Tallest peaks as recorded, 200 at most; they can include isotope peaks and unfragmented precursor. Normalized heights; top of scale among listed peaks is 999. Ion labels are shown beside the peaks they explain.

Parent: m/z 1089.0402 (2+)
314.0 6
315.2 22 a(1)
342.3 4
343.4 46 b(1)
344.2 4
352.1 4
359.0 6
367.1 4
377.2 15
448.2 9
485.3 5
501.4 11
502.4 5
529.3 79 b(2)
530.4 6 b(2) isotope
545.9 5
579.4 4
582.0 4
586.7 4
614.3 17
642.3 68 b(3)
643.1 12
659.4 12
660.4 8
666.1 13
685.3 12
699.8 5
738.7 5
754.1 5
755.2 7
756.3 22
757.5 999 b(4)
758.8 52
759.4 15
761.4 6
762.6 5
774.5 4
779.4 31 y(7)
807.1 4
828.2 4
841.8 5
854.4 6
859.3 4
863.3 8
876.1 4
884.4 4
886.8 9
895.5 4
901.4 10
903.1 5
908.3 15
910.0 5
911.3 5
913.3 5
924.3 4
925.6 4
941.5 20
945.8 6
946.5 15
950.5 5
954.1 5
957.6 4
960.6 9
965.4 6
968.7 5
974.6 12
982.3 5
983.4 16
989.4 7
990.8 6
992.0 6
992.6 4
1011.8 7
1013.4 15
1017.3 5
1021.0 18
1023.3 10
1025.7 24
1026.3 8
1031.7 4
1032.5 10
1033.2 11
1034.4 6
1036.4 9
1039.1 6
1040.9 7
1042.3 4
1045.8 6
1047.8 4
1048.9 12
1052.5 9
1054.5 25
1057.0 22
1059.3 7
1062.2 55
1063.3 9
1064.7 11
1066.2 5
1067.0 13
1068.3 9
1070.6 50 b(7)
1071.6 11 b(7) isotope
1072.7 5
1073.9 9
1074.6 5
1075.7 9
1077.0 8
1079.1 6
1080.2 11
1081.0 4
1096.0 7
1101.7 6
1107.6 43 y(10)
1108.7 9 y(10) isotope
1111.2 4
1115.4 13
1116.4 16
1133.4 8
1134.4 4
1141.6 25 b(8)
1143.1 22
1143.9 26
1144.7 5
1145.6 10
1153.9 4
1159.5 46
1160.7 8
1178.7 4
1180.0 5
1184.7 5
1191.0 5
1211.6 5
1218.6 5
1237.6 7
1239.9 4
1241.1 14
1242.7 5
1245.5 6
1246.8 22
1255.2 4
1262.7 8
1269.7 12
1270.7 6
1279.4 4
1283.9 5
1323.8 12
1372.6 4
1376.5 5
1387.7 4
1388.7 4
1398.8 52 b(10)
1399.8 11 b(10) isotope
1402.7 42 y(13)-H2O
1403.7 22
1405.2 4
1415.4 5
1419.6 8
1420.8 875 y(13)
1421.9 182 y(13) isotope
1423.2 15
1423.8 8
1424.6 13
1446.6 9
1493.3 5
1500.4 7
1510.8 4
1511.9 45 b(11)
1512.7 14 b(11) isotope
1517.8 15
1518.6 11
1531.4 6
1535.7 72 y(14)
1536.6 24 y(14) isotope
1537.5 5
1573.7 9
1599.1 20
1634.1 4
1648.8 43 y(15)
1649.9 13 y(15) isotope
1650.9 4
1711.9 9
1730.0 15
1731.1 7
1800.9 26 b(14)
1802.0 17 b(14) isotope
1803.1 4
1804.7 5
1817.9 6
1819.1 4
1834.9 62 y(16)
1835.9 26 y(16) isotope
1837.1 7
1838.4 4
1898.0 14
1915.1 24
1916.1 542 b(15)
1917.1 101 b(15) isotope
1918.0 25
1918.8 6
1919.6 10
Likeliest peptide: (tmt)-IWLDPSEAQEISMAN(deam)SR
Posterior probability: 98%
Modifications: a TMT 6/10/11-plex tag on the N-terminus and deamidation on N15
Molecular formula: C91[13C]4H150N23[15N]O32S
Bonds covered: 10 of 16
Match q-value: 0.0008
Protein: Ribosomal protein L19 (PAPYR_10548, A0ABQ8U7J0)
Protein positions: 2237-2253
Species: Paratrimastix pyriformis
Precursor neutral mass: 2176.066 Da
Order not shown by the fragments: P5-E7, Q9-E10, S12-A14, S16-R17

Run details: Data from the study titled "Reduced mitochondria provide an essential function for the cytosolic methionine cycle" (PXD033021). Origin (species): Paratrimastix pyriformis. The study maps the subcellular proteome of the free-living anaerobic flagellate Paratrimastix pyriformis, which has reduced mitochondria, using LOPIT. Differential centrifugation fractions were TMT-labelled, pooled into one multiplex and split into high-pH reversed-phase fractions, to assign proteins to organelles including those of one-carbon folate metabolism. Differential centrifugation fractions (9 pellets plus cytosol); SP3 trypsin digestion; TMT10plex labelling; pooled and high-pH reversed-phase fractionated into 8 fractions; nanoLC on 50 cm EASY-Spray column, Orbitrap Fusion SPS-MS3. The sample: material: cells; tmt channels: differential centrifugation subcellular fractions (LOPIT). Cleavage enzyme: trypsin. Tandem mass spectra were obtained on Orbitrap Fusion by means of CID fragmentation. Fragment masses are of low resolution, good to about 0.5 m/z.